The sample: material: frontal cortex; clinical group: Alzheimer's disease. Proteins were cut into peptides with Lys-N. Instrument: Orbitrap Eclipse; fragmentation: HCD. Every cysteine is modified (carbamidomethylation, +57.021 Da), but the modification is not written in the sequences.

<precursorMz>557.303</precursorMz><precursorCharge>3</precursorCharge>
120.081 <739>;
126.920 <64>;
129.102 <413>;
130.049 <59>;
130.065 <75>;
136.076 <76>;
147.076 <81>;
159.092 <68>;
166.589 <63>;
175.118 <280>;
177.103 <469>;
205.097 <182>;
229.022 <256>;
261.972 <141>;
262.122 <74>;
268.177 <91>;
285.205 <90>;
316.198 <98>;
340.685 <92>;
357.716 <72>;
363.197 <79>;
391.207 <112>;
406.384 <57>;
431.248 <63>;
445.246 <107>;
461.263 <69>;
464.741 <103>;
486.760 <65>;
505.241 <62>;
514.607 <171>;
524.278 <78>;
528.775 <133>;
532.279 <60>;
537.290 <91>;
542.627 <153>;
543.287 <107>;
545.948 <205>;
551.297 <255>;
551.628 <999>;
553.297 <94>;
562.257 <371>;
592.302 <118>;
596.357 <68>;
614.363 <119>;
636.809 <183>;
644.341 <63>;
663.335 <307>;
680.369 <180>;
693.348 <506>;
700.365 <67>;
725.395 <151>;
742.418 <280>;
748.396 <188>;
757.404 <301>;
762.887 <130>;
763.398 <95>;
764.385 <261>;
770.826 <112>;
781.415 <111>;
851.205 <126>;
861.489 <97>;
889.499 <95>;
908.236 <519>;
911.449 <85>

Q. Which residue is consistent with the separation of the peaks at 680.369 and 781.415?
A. Observed 101.046, residue mass 101.048, matched to threonine (T).

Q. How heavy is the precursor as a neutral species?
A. It comes to 1668.887 Da, via (m/z − 1.00728) × 3.

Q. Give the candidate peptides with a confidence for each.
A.
  KRISEQFTAMFRR | high, 99%

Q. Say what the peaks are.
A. 120.081 = immonium F, 175.118 = y(1), 268.177 = b(2)-NH3, 285.205 = b(2), 340.685 = y(5)^2, 363.197 = b(6)-NH3^2, 391.207 = y(6)^2, 445.246 = b(7)^2, 461.263 = y(3)-NH3, 464.741 = y(7)^2, 486.760 = b(8)-H2O^2, 514.607 = y(12)^3, 528.775 = y(8)^2, 551.297 = prec-H2O^3, 551.628 = prec-NH3^3, 592.302 = y(4)-NH3, 596.357 = b(5)-H2O, 614.363 = b(5), 636.809 = y(10)^2, 663.335 = y(5)-NH3, 680.369 = y(5), 693.348 = y(11)^2, 725.395 = b(6)-NH3, 742.418 = b(6), 748.396 = b(12)^2, 762.887 = y(12)-NH3^2, 763.398 = y(6)-H2O, 764.385 = y(6)-NH3, 781.415 = y(6), 861.489 = a(7), 889.499 = b(7), 911.449 = y(7)-NH3